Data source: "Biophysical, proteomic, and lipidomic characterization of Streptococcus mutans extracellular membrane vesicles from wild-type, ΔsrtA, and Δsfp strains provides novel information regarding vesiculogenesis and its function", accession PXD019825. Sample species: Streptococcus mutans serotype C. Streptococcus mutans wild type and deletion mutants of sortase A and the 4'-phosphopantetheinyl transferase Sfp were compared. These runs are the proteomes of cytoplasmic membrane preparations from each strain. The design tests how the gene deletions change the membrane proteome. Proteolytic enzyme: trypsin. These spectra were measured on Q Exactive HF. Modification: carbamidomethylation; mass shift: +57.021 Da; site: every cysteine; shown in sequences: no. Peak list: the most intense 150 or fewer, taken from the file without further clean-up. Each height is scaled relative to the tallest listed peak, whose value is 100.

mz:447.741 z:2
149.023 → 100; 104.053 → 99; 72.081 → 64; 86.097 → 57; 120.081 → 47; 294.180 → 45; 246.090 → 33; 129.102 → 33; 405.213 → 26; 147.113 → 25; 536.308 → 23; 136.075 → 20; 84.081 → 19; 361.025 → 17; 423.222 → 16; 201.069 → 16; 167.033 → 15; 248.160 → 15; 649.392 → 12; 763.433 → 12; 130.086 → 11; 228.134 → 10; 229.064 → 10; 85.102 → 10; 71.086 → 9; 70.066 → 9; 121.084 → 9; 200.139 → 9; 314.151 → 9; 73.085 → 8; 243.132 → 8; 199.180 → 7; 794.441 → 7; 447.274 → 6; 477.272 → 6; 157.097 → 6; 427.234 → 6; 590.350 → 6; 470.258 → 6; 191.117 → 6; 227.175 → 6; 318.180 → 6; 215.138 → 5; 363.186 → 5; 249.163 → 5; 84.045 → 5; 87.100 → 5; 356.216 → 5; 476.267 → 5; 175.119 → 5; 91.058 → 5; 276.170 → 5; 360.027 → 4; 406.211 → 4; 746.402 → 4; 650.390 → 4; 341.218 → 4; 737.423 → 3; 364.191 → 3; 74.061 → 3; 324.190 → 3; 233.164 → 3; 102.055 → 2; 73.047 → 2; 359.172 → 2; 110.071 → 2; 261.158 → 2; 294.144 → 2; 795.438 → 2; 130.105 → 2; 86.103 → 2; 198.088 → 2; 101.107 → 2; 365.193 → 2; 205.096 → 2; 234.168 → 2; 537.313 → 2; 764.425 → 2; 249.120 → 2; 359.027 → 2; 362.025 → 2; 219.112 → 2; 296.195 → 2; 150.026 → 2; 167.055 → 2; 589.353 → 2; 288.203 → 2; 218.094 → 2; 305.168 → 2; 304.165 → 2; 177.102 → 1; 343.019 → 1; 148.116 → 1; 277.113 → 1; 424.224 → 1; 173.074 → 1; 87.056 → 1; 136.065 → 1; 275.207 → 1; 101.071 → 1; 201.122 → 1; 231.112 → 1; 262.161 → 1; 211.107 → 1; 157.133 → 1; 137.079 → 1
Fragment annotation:
| m/z | ion |
|---|---|
| 84.045 | E-H2O immonium |
| 84.081 | K-NH3 immonium |
| 86.097 | L/I immonium |
| 87.056 | N immonium |
| 87.100 | L/I immonium 13C |
| 101.107 | K immonium |
| 102.055 | E immonium |
| 104.053 | M immonium |
| 120.081 | F immonium |
| 121.084 | F immonium 13C |
| 129.102 | y1-H2O |
| 130.086 | y1-NH3 |
| 130.105 | y1-H2O 13C |
| 147.113 | y1 |
| 148.116 | y1 13C |
| 199.180 | int(II-CO) |
| 200.139 | int(NI-CO) |
| 215.138 | int(IE-CO) |
| 218.094 | a2 |
| 227.175 | int(II) |
| 228.134 | int(NI) |
| 229.064 | b2-NH3 |
| 243.132 | int(IE) |
| 246.090 | b2 |
| 276.170 | y2-H2O |
| 294.180 | y2 |
| 341.218 | int(NII) |
| 356.216 | int(IIE) |
| 359.172 | b3 |
| 405.213 | y3-H2O |
| 423.222 | y3 |
| 424.224 | y3 13C |
| 470.258 | int(NIIE) |
| 536.308 | y4 |
| 537.313 | y4 13C |
| 649.392 | y5 |
| 650.390 | y5 13C |
| 746.402 | y6-NH3 |
| 763.433 | y6 |
Call: MNIIEFK
Match confidence: firm
Chemical formula: C41H67N9O11S; Calculated monoisotopic mass: 893.4681 Da; Explained intensity: 57%; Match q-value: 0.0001; Source protein: ABC transporter ATP-binding protein (SMU_1348c, Q8CM14); Organism: Streptococcus mutans; Residues the ladder does not order: none
Probably mixed in: VGFLLDTK, charge 2, m/z 446.76; its peaks: b2 157.097, y2 248.160, b3 304.165, y3 363.186, y4 476.267, y5 589.353